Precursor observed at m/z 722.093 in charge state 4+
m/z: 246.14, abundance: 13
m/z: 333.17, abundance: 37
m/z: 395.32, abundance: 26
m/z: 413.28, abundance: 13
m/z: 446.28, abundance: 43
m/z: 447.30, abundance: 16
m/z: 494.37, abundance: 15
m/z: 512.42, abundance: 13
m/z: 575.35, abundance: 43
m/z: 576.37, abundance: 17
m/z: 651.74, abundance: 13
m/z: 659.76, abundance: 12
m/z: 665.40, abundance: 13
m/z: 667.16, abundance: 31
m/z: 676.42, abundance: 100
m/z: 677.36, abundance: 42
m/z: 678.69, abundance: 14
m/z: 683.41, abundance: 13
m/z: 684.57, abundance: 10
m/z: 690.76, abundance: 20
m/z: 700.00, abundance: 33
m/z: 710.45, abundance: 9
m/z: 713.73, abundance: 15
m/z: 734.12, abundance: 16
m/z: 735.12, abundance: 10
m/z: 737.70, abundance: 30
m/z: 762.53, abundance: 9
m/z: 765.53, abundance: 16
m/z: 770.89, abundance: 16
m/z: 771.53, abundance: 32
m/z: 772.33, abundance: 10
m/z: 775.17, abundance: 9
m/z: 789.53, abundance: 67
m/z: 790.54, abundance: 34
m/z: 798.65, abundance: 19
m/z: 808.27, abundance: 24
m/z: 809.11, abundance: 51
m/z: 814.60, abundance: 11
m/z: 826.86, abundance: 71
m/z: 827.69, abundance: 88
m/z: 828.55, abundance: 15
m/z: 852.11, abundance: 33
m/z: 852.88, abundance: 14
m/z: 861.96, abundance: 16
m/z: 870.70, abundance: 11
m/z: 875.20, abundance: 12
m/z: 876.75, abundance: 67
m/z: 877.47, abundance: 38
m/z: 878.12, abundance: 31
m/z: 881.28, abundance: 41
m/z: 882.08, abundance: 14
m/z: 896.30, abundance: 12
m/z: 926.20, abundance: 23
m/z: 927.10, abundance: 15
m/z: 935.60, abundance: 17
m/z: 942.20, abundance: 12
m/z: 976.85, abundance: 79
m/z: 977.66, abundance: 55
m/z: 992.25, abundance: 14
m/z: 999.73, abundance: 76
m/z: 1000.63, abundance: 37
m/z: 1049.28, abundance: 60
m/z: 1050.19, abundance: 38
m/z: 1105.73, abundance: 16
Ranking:
1) GQSATMQSHVHYDDPVEDVITELSAR 90%
Calculated monoisotopic mass: 2884.3298 Da
Backbone bonds with an ion: 10 of 25
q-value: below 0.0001
Explained peaks: 676.42 [y6] | 827.69 [b15(2+)] | 999.73 [b18(2+)] | 789.53 [y7] | 1049.28 [b19(2+)] | 446.28 [y4] | 575.35 [y5] | 677.36 [y6 13C] | 877.47 [b16(2+)] | 333.17 [y3] | 790.54 [y7 13C] | 700.00 [b19(3+)] | 737.70 [b20(3+)] | 395.32 [y7(2+)] | 576.37 [y5 13C] | 1105.73 [b20(2+)] | 447.30 [y4 13C] | 246.14 [y2] | 942.20 [b17(2+)]

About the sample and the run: The sample derives from Cutibacterium granulosum DSM 20700. The peptides result from digestion with trypsin. Instrument and fragmentation method: Orbitrap Fusion Lumos, CID. Fragment m/z values are accurate only to about 0.5.